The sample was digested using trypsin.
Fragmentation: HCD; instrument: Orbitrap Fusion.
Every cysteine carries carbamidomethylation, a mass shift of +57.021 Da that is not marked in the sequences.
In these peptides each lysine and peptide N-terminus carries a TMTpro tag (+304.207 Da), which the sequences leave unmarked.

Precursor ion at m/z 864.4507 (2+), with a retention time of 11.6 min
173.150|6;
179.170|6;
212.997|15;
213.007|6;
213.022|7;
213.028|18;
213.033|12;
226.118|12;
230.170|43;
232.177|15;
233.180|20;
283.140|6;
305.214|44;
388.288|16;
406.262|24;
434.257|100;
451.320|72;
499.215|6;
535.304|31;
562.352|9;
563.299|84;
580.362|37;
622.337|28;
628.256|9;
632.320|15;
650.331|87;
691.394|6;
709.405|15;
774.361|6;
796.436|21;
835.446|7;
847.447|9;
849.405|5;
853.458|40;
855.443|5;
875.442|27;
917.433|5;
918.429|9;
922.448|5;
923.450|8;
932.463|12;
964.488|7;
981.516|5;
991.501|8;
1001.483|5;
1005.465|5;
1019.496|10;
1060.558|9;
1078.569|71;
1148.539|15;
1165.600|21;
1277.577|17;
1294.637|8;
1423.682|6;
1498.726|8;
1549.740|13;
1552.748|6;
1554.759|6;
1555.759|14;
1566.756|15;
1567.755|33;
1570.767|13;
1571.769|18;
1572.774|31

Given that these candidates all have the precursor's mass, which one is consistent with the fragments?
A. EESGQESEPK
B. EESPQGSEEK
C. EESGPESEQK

Which one? B, EESPQGSEEK.

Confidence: 99%
Labelled peaks:
internal-PQ	226.12
internal-PQG	283.14
tag ion	305.21
a1	406.26
b1	434.26
y1	451.32
internal-PQGSE	499.22
a2	535.30
y2-H2O	562.35
b2	563.30
y2	580.36
a3	622.34
internal-PQGSEE	628.26
b3-H2O	632.32
b3	650.33
y3-H2O	691.39
y3	709.41
y4	796.44
y5-H2O	835.45
a5	847.45
y5	853.46
p-H2O++	855.44
b5	875.44
b6	932.46
y6-NH3	964.49
y6	981.52
a7	991.50
b7-H2O	1001.48
b7	1019.50
y7-H2O	1060.56
y7	1078.57
b8	1148.54
y8	1165.60
b9	1277.58
y9	1294.64